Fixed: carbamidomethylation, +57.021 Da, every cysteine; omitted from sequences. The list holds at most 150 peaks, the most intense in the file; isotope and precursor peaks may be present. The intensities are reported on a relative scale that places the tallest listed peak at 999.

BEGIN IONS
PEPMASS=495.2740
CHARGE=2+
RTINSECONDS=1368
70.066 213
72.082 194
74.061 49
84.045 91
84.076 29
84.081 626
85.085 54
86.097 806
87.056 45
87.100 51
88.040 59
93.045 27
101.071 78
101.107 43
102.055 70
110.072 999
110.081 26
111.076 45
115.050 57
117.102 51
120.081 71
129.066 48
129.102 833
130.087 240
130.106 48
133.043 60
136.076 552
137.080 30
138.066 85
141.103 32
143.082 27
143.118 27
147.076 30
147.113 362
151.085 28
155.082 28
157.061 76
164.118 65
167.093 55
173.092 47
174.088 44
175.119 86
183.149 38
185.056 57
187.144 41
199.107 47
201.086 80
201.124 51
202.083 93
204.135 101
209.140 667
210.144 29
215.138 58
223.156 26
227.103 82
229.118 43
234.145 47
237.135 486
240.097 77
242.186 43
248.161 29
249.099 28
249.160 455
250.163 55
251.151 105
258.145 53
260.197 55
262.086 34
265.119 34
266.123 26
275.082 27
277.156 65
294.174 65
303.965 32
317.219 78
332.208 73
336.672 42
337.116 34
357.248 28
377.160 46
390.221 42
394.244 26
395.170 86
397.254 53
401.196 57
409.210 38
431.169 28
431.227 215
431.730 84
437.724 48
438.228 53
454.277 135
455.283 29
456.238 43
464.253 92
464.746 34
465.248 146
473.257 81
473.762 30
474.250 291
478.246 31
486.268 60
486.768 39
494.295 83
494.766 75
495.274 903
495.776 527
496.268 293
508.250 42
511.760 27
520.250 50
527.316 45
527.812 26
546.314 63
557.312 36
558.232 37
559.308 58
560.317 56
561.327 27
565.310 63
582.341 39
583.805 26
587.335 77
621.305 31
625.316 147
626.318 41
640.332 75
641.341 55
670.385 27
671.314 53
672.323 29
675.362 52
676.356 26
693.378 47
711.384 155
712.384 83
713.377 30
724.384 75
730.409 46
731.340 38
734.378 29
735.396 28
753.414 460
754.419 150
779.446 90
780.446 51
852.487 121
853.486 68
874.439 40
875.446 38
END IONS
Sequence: HVLATLGEK plus a sodium ion in place of a proton (+21.982 Da), site not determined [90%]
Fragment ions: 147.113 = y1 | 640.332 = y6 | 753.414 = y7 | 852.487 = y8 | 237.135 = b2 | 129.102 = y1-H2O | 130.087 = y1-NH3 | 735.396 = y7-H2O | 332.208 = b3-H2O | 209.140 = a2 | 486.268 = p-H2O++ | 495.274 = p++ | 72.082 = immonium V | 74.061 = immonium T | 84.081 = immonium K-NH3 | 86.097 = immonium L/I | 101.107 = immonium K | 110.072 = immonium H | 85.085 = immonium K-NH3 M+1 | 87.100 = immonium L/I M+1 | 111.076 = immonium H M+1 | 130.106 = y1-H2O M+1 | 210.144 = a2 M+1 | 486.768 = p-H2O++ M+1 | 495.776 = p++ M+1 | 641.341 = y6 M+1 | 754.419 = y7 M+1 | 853.486 = y8 M+1

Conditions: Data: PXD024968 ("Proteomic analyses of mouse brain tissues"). Source organism: Mus musculus. Peptides were generated by digestion with trypsin. Fragmentation was carried out by HCD, with Q Exactive HF as the instrument.